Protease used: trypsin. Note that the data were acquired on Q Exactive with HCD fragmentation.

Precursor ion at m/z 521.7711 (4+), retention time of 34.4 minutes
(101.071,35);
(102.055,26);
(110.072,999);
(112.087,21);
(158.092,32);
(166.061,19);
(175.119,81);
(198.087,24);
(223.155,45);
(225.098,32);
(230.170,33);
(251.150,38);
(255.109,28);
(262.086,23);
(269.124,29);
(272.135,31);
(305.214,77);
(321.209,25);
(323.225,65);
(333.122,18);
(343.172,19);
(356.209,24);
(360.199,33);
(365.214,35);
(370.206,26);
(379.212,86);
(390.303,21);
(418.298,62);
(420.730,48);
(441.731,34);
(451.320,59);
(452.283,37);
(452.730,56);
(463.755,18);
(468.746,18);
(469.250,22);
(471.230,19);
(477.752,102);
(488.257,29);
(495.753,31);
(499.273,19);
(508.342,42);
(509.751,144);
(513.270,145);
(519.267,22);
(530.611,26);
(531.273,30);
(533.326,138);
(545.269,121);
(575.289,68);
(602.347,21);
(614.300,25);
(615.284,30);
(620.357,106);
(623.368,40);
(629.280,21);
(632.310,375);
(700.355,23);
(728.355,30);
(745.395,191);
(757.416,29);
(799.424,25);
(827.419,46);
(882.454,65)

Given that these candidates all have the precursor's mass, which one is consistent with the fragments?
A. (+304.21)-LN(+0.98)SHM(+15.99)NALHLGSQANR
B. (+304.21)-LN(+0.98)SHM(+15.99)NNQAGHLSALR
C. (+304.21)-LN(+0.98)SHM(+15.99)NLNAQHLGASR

Chosen: A ((+304.21)-LN(+0.98)SHM(+15.99)NALHLGSQANR). Matched ions (b and y): 16 for A, 8 for B and 8 for C.

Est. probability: 99%
Fragment ions: 101.071 imm. Q; 110.072 imm. H; 112.087 imm. R-NH3; 158.092 y1-NH3; 175.119 y1; 223.155 int LH-CO; 225.098 int SH; 251.150 int LH; 262.086 int M(+15.99)N; 272.135 y2-NH3; 305.214 whole tag; 333.122 int M(+15.99)NA; 343.172 y3-NH3; 360.199 y3; 370.206 b4-H2O++; 379.212 b4++; 390.303 a1; 418.298 b1; 441.731 y8++; 452.730 b5++; 471.230 y4-NH3; 488.257 y4; 509.751 b6++; 533.326 b2; 545.269 b7++; 575.289 y5; 602.347 b3-H2O; 614.300 y6-H2O; 615.284 y6-NH3; 620.357 b3; 632.310 y6; 745.395 y7; 757.416 b4; 882.454 y8